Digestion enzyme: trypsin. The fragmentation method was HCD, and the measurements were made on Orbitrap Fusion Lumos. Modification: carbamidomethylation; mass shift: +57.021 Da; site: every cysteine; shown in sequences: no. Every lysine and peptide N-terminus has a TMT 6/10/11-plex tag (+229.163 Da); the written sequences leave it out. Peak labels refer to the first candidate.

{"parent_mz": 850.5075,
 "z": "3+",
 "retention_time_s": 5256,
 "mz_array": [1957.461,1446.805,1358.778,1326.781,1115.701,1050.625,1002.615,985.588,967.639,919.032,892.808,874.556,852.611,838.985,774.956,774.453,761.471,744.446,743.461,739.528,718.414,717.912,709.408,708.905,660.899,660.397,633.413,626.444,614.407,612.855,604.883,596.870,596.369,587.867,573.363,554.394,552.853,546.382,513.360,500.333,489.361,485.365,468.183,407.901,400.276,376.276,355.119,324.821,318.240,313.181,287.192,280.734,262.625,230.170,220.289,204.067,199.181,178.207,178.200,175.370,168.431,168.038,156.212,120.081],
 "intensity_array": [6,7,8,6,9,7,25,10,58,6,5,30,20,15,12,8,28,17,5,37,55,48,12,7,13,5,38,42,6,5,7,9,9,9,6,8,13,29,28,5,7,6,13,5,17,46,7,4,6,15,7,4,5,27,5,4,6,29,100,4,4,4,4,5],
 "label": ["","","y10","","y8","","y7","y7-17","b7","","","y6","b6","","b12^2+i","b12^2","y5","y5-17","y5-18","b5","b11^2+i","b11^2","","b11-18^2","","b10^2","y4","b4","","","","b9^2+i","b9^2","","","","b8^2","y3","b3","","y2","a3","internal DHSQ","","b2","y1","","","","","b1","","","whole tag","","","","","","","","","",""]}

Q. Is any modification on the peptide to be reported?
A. The answer is no.

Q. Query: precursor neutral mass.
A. 2548.501 Da, from (m/z − 1.00728) × 3.

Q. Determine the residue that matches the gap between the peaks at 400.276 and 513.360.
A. Measured gap 113.084 versus residue mass 113.084: a match to leucine or isoleucine (L/I).

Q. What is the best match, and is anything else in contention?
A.
  GLILLIDHSQDIQLQSGLK | almost certain

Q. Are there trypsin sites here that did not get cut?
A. No, none.

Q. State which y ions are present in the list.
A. y1, y2, y3, y4, y5, y6, y7, y8 and y10.

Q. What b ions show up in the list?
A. b1, b2, b3, b4, b5, b6, b7, b8, b9, b10, b11 and b12.